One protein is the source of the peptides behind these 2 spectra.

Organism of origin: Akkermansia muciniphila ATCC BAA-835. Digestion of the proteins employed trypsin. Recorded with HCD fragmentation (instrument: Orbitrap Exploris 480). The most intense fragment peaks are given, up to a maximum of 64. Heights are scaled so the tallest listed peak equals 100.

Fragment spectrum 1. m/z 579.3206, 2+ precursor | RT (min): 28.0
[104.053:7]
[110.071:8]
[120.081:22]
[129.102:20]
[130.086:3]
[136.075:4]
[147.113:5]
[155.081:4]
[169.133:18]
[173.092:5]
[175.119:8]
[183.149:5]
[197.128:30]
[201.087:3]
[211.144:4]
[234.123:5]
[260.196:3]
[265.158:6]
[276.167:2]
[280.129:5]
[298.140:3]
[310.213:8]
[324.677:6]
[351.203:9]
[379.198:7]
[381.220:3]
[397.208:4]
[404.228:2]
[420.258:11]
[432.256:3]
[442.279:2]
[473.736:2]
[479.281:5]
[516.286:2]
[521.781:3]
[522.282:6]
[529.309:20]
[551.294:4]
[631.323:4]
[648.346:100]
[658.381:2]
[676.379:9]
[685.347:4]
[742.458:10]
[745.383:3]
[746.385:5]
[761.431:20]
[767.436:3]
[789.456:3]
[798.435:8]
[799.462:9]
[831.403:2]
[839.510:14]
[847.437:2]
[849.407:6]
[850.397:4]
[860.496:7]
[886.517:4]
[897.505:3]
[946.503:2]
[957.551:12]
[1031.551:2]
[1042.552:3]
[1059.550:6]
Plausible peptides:
* EAPVIPFGTAR (confident)
Identified fragments:
120.081	imm F
169.133	internal PV-CO
173.092	a(2)
175.119	y(1)
183.149	internal IP-CO
197.128	internal PV
201.087	b(2)
211.144	internal IP
280.129	b(3)-H2O
298.140	b(3)
310.213	internal PVI
324.677	y(6)²⁺
379.198	b(4)-H2O
381.220	y(7)²⁺
397.208	b(4)
404.228	y(4)
479.281	y(9)²⁺
551.294	y(5)
631.323	y(6)-NH3
648.346	y(6)
761.431	y(7)
860.496	y(8)
957.551	y(9)
Likely interfering peptide: SDFERLTPLFPKER, charge 3, m/z 578.98; its peaks: y(3) 432.256, y(4) 529.309, y(5) 676.379, y(6) 789.456, b(7) 849.407, y(7) 886.517, b(9) 1059.550

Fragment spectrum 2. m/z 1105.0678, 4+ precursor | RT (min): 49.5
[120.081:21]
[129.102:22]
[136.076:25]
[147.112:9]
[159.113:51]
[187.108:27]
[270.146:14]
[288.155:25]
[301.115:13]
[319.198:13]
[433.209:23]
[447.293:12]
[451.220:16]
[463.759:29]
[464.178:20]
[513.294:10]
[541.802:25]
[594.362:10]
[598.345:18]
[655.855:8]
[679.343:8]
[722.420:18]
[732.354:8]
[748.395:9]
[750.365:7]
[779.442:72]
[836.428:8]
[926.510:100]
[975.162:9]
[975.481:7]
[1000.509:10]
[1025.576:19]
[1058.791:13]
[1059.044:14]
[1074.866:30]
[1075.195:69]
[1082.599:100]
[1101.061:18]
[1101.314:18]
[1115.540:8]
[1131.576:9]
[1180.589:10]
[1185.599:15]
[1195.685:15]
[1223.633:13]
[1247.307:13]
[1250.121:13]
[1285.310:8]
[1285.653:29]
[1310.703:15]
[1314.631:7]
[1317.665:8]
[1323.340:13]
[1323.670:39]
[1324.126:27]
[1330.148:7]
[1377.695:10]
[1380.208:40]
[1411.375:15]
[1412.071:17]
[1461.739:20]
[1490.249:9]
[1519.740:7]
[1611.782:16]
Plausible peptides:
* SVTYIDAIHDAQKDLLTEDRDVFLYGQDIGVFGGAFKATK (confident)
Identified fragments:
120.081	imm F
129.102	y(1)-H2O
136.076	imm Y
147.112	y(1)
159.113	a(2)
187.108	b(2)
270.146	b(3)-H2O
288.155	b(3)
301.115	internal GQD
319.198	y(3)
433.209	b(4)-H2O
447.293	y(4)
451.220	b(4)
463.759	y(9)²⁺
464.178	internal YGQD
513.294	y(10)²⁺
541.802	y(11)²⁺
594.362	y(5)
598.345	y(12)²⁺
655.855	y(13)²⁺
722.420	y(7)
732.354	b(7)-H2O
748.395	y(15)²⁺
750.365	b(7)
779.442	y(8)
926.510	y(9)
1000.509	b(9)
1025.576	y(10)
1074.866	b(28)³⁺
1075.195	b(28)³⁺ iso1
1082.599	y(11)
1115.540	b(10)
1131.576	b(30)³⁺
1185.599	y(32)³⁺
1195.685	y(12)
1250.121	b(22)²⁺
1285.310	y(35)³⁺
1285.653	y(35)³⁺ iso1
1310.703	y(13)
1314.631	b(12)
1317.665	y(24)²⁺
1323.670	b(23)²⁺
1380.208	b(24)²⁺
1461.739	b(25)²⁺
1490.249	b(26)²⁺
1611.782	b(28)²⁺

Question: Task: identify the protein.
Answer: Transketolase central region (Amuc_0886, B2UQI4).

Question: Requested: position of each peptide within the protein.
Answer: SVTYIDAIHDAQKDLLTEDRDVFLYGQDIGVFGGAFKATK (2-41), EAPVIPFGTAR (184-194).

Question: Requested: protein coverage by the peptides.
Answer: Sequence coverage is 16% (51 of 324 residues).